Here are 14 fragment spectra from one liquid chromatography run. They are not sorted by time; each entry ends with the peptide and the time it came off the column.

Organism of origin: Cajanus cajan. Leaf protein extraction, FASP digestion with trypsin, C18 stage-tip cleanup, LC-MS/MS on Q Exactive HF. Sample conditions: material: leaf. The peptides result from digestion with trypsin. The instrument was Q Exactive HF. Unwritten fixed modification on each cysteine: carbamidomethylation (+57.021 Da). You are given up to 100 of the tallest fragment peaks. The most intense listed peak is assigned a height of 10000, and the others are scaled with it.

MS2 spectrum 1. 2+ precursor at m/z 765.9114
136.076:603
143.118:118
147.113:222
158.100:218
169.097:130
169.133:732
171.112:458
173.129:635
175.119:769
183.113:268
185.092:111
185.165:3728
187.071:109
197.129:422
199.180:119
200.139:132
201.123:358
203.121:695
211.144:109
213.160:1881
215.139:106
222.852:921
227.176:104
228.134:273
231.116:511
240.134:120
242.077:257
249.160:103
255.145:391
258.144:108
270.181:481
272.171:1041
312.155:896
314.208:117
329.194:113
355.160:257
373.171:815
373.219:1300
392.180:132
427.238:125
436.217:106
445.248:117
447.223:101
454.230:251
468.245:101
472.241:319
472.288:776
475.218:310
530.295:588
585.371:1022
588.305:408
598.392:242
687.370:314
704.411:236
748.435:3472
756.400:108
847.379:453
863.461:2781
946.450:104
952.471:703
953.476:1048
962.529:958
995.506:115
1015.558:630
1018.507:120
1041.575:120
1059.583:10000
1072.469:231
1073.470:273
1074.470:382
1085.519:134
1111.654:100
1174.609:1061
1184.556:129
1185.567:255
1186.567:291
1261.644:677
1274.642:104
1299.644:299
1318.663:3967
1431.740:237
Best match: VLGSDPVDYLVTPR, probability 99%
Identified fragments:
175.119 → y1
272.171 → y2
373.219 → y3
472.288 → y4
585.371 → y5
748.435 → y6
863.461 → y7
962.529 → y8
1059.583 → y9
530.295 → y9(2+)
1174.609 → y10
1261.644 → y11
1318.663 → y12
1431.740 → y13
213.160 → b2
270.181 → b3
472.241 → b5
946.450 → b9
255.145 → y2-NH3
1041.575 → y9-H2O
454.230 → b5-H2O
185.165 → a2
143.118 → internal LG-CO
169.133 → internal PV-CO
171.112 → internal LG
173.129 → internal VT-CO
183.113 → internal VT-H2O
197.129 → internal PV
201.123 → internal VT
240.134 → internal LGS-H2O
258.144 → internal LGS
312.155 → internal DPV
314.208 → internal LVT
373.171 → internal LGSD
392.180 → internal DYL
475.218 → internal PVDY
588.305 → internal PVDYL
687.370 → internal PVDYLV
136.076 → immonium Y
RT: 83.2 min

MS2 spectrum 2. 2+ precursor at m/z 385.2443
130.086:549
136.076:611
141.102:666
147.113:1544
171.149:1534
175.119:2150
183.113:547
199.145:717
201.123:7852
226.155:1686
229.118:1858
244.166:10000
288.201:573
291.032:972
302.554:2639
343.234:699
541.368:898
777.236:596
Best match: DLVVVPK, probability 98%
Identified fragments:
147.113 → y1
244.166 → y2
343.234 → y3
541.368 → y5
229.118 → b2
130.086 → y1-NH3
226.155 → y2-H2O
201.123 → a2
171.149 → internal VV-CO
199.145 → internal VV
RT: 55.6 min

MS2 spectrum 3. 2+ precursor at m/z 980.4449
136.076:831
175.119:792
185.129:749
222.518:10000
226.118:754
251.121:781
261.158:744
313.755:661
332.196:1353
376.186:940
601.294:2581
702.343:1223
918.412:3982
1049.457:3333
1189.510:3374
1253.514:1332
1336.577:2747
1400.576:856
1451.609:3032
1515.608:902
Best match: LAFLDFGM[+15.9949]MSETPEEAR, probability 95%
Identified fragments:
175.119 → y1
601.294 → y5
702.343 → y6
918.412 → y8
1049.457 → y9
1253.514 → y11
1400.576 → y12
1515.608 → y13
185.129 → b2
332.196 → b3
1189.510 → y11-CH4SO
1336.577 → y12-CH4SO
1451.609 → y13-CH4SO
261.158 → internal FL
376.186 → internal FLD
RT: 97.8 min

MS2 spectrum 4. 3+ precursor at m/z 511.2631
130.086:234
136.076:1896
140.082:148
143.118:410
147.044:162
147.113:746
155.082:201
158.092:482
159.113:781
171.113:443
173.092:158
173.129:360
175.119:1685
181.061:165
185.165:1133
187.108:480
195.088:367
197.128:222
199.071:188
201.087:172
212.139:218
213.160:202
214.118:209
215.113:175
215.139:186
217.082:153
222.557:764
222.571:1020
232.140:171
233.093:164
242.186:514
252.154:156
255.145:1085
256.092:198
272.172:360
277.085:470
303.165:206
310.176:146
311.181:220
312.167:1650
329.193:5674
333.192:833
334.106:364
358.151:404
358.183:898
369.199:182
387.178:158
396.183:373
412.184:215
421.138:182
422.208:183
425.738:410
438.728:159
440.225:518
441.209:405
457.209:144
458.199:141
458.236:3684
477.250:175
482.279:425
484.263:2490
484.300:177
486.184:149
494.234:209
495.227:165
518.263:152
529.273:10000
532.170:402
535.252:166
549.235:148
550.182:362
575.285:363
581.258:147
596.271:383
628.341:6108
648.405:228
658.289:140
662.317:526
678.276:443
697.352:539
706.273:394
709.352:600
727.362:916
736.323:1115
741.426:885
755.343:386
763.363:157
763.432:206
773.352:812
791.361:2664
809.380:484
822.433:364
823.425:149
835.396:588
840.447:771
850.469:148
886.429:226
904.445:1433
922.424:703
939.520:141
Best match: LKM[+15.9949]EGSEIVAEGPR, probability 99%
Identified fragments:
175.119 → y1
272.172 → y2
329.193 → y3
458.236 → y4
529.273 → y5
628.341 → y6
741.426 → y7
242.186 → b2
518.263 → b4
575.285 → b5
662.317 → b6
791.361 → b7
396.183 → b7(2+)
904.445 → b8
158.092 → y1-NH3
255.145 → y2-NH3
311.181 → y3-H2O
312.167 → y3-NH3
440.225 → y4-H2O
441.209 → y4-NH3
727.362 → b7-CH4SO
773.352 → b7-H2O
387.178 → b7-H2O(2+)
840.447 → b8-CH4SO
886.429 → b8-H2O
939.520 → b9-CH4SO
763.363 → a7
143.118 → internal VA-CO
155.082 → internal GP
171.113 → internal VA
173.092 → internal AE-CO
185.165 → internal IV-CO
199.071 → internal SE-H2O
201.087 → internal AE
213.160 → internal IV
217.082 → internal SE
277.085 → internal M[+15.9949]E
334.106 → internal M[+15.9949]EG
421.138 → internal M[+15.9949]EGS
RT: 39.0 min

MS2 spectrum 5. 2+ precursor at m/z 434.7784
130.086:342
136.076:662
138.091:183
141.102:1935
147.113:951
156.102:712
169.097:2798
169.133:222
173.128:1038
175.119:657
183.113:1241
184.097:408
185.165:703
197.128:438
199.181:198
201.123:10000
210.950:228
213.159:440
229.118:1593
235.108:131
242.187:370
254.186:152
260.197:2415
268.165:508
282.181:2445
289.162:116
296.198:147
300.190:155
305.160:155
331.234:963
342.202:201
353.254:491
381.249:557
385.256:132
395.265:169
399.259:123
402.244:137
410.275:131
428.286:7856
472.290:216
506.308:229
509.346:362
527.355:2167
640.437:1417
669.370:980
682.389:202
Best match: DLIGLPLK, probability 90%
Identified fragments:
147.113 → y1
260.197 → y2
527.355 → y5
640.437 → y6
229.118 → b2
342.202 → b3
130.086 → y1-NH3
242.187 → y2-H2O
201.123 → a2
268.165 → internal GLP
381.249 → internal IGLP
RT: 74.2 min

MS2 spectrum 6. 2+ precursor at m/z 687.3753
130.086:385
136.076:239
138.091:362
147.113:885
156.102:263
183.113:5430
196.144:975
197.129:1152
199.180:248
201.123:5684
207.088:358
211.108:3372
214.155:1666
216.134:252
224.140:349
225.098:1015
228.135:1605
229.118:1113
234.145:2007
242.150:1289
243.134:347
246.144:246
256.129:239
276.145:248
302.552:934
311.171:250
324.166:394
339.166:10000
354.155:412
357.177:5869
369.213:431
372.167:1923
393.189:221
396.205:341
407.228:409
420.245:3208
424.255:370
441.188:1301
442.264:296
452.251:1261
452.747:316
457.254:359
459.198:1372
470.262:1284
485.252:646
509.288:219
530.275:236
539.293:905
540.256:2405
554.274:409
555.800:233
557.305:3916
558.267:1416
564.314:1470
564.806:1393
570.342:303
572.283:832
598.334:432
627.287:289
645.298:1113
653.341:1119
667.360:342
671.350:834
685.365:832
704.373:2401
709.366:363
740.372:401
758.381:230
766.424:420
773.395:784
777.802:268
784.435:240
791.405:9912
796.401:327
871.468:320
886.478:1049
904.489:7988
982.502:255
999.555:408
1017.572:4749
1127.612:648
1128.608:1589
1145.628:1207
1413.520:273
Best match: EVQLISFHSVSK, probability 99%
Identified fragments:
147.113 → y1
234.145 → y2
420.245 → y4
557.305 → y5
704.373 → y6
791.405 → y7
396.205 → y7(2+)
904.489 → y8
452.747 → y8(2+)
1017.572 → y9
509.288 → y9(2+)
1145.628 → y10
229.118 → b2
357.177 → b3
470.262 → b4
130.086 → y1-NH3
216.134 → y2-H2O
539.293 → y5-H2O
773.395 → y7-H2O
886.478 → y8-H2O
999.555 → y9-H2O
1127.612 → y10-H2O
1128.608 → y10-NH3
564.314 → y10-H2O(2+)
564.806 → y10-NH3(2+)
211.108 → b2-H2O
339.166 → b3-H2O
452.251 → b4-H2O
201.123 → a2
442.264 → a4
207.088 → internal HS-H2O
214.155 → internal QL-CO
225.098 → internal HS
228.135 → internal VQ
242.150 → internal QL
324.166 → internal HSV
354.155 → internal SFH-H2O
372.167 → internal SFH
459.198 → internal SFHS
485.252 → internal ISFH
RT: 64.9 min

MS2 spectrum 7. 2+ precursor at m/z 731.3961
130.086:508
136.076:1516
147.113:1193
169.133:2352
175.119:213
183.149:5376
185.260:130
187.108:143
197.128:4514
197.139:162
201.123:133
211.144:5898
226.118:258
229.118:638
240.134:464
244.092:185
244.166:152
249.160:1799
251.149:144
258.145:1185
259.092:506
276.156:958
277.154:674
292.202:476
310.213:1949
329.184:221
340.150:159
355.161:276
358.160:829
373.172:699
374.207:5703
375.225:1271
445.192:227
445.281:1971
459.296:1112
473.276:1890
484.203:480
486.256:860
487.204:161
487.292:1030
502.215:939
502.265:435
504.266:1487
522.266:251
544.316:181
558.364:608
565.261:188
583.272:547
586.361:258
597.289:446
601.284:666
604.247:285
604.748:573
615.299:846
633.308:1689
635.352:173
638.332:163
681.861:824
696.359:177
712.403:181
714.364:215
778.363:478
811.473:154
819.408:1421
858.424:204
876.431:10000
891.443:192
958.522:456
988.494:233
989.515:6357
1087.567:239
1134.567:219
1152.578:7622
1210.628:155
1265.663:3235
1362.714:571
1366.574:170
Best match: VPLYIGSVEEVEK, probability 99%
Identified fragments:
147.113 → y1
276.156 → y2
375.225 → y3
504.266 → y4
633.308 → y5
819.408 → y7
876.431 → y8
989.515 → y9
1152.578 → y10
1265.663 → y11
1362.714 → y12
681.861 → y12(2+)
197.128 → b2
310.213 → b3
473.276 → b4
586.361 → b5
958.522 → b9
1087.567 → b10
130.086 → y1-NH3
258.145 → y2-H2O
486.256 → y4-H2O
615.299 → y5-H2O
714.364 → y6-H2O
858.424 → y8-H2O
1134.567 → y10-H2O
292.202 → b3-H2O
712.403 → b7-H2O
811.473 → b8-H2O
169.133 → a2
445.281 → a4
558.364 → a5
183.149 → internal PL-CO
187.108 → internal SV
201.123 → internal VE-CO
211.144 → internal PL
229.118 → internal VE
249.160 → internal LY-CO
259.092 → internal EE
277.154 → internal LY
340.150 → internal VEE-H2O
358.160 → internal VEE
373.172 → internal GSVE
374.207 → internal PLY
445.192 → internal SVEE
487.204 → internal EEVE
487.292 → internal PLYI
544.316 → internal PLYIG
136.076 → immonium Y
RT: 74.7 min

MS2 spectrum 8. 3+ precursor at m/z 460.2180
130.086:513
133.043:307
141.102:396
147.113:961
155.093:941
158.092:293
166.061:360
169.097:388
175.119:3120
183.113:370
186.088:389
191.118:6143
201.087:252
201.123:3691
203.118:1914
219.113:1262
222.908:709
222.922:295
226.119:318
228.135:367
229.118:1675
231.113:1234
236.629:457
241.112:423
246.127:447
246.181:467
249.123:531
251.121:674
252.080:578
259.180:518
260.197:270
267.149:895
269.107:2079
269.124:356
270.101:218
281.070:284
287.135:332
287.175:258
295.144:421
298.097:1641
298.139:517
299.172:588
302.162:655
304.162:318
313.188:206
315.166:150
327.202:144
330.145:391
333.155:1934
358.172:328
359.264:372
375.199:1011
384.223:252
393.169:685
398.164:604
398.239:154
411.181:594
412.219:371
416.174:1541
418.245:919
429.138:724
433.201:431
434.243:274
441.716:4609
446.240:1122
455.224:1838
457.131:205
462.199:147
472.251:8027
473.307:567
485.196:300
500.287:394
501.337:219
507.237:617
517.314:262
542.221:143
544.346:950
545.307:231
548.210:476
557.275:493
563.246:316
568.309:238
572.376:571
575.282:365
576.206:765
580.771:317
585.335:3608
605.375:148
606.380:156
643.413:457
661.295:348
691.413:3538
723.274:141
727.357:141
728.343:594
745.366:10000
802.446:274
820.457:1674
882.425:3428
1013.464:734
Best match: AFFMHCLPAER, probability 99%
Identified fragments:
175.119 → y1
304.162 → y2
375.199 → y3
472.251 → y4
236.629 → y4(2+)
585.335 → y5
745.366 → y6
882.425 → y7
441.716 → y7(2+)
1013.464 → y8
507.237 → y8(2+)
580.771 → y9(2+)
219.113 → b2
158.092 → y1-NH3
287.135 → y2-NH3
358.172 → y3-NH3
455.224 → y4-NH3
568.309 → y5-NH3
727.357 → y6-H2O
728.343 → y6-NH3
433.201 → y7-NH3(2+)
191.118 → a2
141.102 → internal PA-CO
169.097 → internal PA
201.087 → internal AE
241.112 → internal MH-CO
267.149 → internal FF-CO
269.107 → internal MH
270.101 → internal HC-CO
295.144 → internal FF
298.097 → internal HC
298.139 → internal PAE
411.181 → internal HCL
416.174 → internal FMH
429.138 → internal MHC
542.221 → internal MHCL
563.246 → internal FFMH
576.206 → internal FMHC
133.043 → immonium C(cam)
RT: 65.5 min

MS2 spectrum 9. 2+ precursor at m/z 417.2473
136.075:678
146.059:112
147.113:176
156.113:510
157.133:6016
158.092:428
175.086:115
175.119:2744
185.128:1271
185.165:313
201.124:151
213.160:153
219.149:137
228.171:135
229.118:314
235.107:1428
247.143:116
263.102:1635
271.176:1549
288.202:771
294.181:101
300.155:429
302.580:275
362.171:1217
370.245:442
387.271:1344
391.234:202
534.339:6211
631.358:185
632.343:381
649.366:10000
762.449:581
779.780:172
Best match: ALDFVLR, probability 99%
Identified fragments:
175.119 → y1
288.202 → y2
387.271 → y3
534.339 → y4
649.366 → y5
762.449 → y6
185.128 → b2
300.155 → b3
158.092 → y1-NH3
271.176 → y2-NH3
370.245 → y3-NH3
631.358 → y5-H2O
632.343 → y5-NH3
157.133 → a2
185.165 → internal VL-CO
201.124 → internal LD-CO
213.160 → internal VL
219.149 → internal FV-CO
229.118 → internal LD
235.107 → internal DF-CO
247.143 → internal FV
263.102 → internal DF
362.171 → internal DFV
RT: 74.2 min

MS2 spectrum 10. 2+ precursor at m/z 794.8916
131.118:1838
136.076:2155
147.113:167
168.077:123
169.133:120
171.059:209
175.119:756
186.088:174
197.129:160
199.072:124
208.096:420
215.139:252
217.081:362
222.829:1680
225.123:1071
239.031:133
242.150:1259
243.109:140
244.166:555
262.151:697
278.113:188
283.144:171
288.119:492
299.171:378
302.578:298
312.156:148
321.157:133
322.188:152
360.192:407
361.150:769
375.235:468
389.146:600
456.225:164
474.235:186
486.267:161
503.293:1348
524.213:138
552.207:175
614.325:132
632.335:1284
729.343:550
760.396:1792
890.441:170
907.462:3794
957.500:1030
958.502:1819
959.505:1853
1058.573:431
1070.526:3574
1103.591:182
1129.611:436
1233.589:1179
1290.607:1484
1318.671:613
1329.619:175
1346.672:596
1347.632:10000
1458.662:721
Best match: LQGGYYFQEQLSR, probability 99%
Identified fragments:
175.119 → y1
262.151 → y2
375.235 → y3
503.293 → y4
632.335 → y5
760.396 → y6
907.462 → y7
1070.526 → y8
1233.589 → y9
1290.607 → y10
1347.632 → y11
242.150 → b2
299.171 → b3
486.267 → y4-NH3
614.325 → y5-H2O
890.441 → y7-NH3
1329.619 → y11-H2O
1458.662 → y12-NH3
729.343 → y12-H2O(2+)
225.123 → b2-NH3
186.088 → internal QG
243.109 → internal QGG
278.113 → internal GGY
136.076 → immonium Y
RT: 68.0 min

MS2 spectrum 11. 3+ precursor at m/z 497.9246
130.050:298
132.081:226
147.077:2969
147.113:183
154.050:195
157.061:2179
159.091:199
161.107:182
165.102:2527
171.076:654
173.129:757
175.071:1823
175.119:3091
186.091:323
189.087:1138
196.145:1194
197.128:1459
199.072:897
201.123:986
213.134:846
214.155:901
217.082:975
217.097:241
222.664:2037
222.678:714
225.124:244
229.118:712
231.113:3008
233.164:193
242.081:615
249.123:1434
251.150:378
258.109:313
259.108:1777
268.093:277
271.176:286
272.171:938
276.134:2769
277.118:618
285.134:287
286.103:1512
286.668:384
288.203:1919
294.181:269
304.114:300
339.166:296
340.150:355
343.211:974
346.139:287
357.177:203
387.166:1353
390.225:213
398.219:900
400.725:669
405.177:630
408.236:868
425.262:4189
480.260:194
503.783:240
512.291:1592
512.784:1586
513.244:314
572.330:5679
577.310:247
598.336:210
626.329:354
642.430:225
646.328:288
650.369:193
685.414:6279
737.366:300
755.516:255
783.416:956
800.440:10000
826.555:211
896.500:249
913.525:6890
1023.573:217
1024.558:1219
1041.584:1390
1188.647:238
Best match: SSEFQIDLFHLR, probability 99%
Identified fragments:
175.119 → y1
288.203 → y2
425.262 → y3
213.134 → y3(2+)
572.330 → y4
286.668 → y4(2+)
685.414 → y5
343.211 → y5(2+)
800.440 → y6
400.725 → y6(2+)
913.525 → y7
1041.584 → y8
1188.647 → y9
175.071 → b2
304.114 → b3
271.176 → y2-NH3
408.236 → y3-NH3
783.416 → y6-NH3
896.500 → y7-NH3
1023.573 → y8-H2O
1024.558 → y8-NH3
512.291 → y8-H2O(2+)
512.784 → y8-NH3(2+)
157.061 → b2-H2O
286.103 → b3-H2O
147.077 → a2
189.087 → internal SE-CO
199.072 → internal SE-H2O
201.123 → internal ID-CO
217.082 → internal SE
229.118 → internal ID
249.123 → internal EF-CO
251.150 → internal HL
259.108 → internal EF-H2O
276.134 → internal FQ
277.118 → internal EF
285.134 → internal FH
357.177 → internal QID
387.166 → internal EFQ-H2O
398.219 → internal LFH
405.177 → internal EFQ
513.244 → internal DLFH
RT: 93.1 min

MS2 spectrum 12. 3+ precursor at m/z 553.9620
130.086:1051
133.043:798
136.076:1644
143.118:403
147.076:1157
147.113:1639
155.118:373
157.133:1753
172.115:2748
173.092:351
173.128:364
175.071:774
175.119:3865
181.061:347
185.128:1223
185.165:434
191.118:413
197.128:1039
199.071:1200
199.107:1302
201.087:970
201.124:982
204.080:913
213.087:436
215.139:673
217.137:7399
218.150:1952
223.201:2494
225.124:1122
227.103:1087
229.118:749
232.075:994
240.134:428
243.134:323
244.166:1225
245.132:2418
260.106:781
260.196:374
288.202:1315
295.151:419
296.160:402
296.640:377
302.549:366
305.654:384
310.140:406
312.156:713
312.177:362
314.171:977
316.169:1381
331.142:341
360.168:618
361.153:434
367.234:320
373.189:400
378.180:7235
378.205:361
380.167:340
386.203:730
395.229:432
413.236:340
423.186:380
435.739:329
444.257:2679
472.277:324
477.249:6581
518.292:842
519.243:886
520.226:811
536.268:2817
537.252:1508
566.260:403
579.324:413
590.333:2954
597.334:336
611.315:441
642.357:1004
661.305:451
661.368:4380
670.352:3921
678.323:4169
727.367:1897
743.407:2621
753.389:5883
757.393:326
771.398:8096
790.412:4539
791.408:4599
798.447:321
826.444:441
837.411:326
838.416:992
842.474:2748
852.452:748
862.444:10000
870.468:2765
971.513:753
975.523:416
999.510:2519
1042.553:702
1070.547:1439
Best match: SSLRPETVEALVCAK, probability 99%
Identified fragments:
147.113 → y1
218.150 → y2
378.180 → y3
477.249 → y4
590.333 → y5
661.368 → y6
790.412 → y7
743.407 → y13(2+)
175.071 → b2
444.257 → b4
670.352 → b6
771.398 → b7
386.203 → b7(2+)
870.468 → b8
435.739 → b8(2+)
999.510 → b9
1070.547 → b10
757.393 → b14(2+)
130.086 → y1-NH3
201.124 → y2-NH3
360.168 → y3-H2O
361.153 → y3-NH3
753.389 → b7-H2O
852.452 → b8-H2O
147.076 → a2
642.357 → a6
842.474 → a8
971.513 → a9
1042.553 → a10
157.133 → internal AL-CO
173.092 → internal EA-CO
185.128 → internal AL
199.107 → internal PE-CO
201.087 → internal EA
204.080 → internal CA-CO
227.103 → internal PE
229.118 → internal VE
232.075 → internal CA
260.106 → internal VC
296.160 → internal EAL-H2O
314.171 → internal EAL
331.142 → internal VCA
373.189 → internal LVC
413.236 → internal VEAL
133.043 → immonium C(cam)
791.408 → y7 isotope
RT: 68.7 min

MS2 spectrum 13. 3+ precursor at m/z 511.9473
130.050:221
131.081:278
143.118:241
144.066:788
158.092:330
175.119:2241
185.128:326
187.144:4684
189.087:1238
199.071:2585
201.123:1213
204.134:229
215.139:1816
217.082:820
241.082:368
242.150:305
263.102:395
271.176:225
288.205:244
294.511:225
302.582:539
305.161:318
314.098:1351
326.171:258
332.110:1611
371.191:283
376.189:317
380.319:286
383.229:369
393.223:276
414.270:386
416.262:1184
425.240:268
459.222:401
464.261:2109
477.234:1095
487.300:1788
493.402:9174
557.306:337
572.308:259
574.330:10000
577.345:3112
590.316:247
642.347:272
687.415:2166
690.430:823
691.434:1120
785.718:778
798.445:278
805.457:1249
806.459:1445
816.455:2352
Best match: TLFDLQEISAQIR, probability 99%
Identified fragments:
175.119 → y1
288.205 → y2
416.262 → y3
487.300 → y4
574.330 → y5
687.415 → y6
816.455 → y7
215.139 → b2
477.234 → b4
590.316 → b5
158.092 → y1-NH3
271.176 → y2-NH3
557.306 → y5-NH3
798.445 → y7-H2O
459.222 → b4-H2O
572.308 → b5-H2O
187.144 → a2
201.123 → internal IS
242.150 → internal LQ
263.102 → internal FD
371.191 → internal LQE
376.189 → internal LFD
Further peaks fit a co-eluting peptide: DTDILAAFR (2+), giving b2 217.082, b3 332.110, y3 393.223, y4 464.261, y5 577.345, y6 690.430, y7 805.457
RT: 99.8 min

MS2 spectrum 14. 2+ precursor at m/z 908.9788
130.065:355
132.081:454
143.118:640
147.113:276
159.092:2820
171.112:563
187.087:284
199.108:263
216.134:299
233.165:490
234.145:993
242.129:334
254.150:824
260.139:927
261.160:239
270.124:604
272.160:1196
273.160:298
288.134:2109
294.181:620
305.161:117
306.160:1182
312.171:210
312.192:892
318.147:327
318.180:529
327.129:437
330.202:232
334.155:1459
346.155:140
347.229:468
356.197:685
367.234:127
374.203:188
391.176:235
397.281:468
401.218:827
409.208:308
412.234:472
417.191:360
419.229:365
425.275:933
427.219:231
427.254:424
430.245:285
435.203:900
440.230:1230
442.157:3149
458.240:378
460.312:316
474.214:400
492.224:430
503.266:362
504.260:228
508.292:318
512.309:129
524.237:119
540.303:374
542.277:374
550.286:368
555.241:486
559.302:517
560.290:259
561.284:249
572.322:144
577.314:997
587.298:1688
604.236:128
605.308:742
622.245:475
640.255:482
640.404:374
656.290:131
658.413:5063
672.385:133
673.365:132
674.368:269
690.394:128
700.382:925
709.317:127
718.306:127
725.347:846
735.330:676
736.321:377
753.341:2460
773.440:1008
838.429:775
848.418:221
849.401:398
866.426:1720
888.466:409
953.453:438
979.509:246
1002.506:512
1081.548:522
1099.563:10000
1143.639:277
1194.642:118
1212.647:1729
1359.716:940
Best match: GLTWFIPNDDPTLISK, probability 99%
Identified fragments:
147.113 → y1
234.145 → y2
347.229 → y3
460.312 → y4
658.413 → y6
773.440 → y7
888.466 → y8
1002.506 → y9
1099.563 → y10
550.286 → y10(2+)
1212.647 → y11
1359.716 → y12
171.112 → b2
272.160 → b3
458.240 → b4
605.308 → b5
216.134 → y2-H2O
330.202 → y3-NH3
640.404 → y6-H2O
1081.548 → y10-H2O
1194.642 → y11-H2O
254.150 → b3-H2O
440.230 → b4-H2O
587.298 → b5-H2O
700.382 → b6-H2O
143.118 → a2
430.245 → a4
577.314 → a5
199.108 → internal PT
233.165 → internal FI-CO
260.139 → internal TW-CO
261.160 → internal FI
270.124 → internal TW-H2O
288.134 → internal TW
294.181 → internal PTL-H2O
306.160 → internal WF-CO
312.192 → internal PTL
327.129 → internal PND
334.155 → internal WF
401.218 → internal LTW
417.191 → internal TWF-H2O
425.275 → internal PTLI
427.219 → internal DPTL
435.203 → internal TWF
442.157 → internal PNDD
512.309 → internal PTLIS
640.255 → internal PNDDPT
159.092 → immonium W
RT: 103.2 min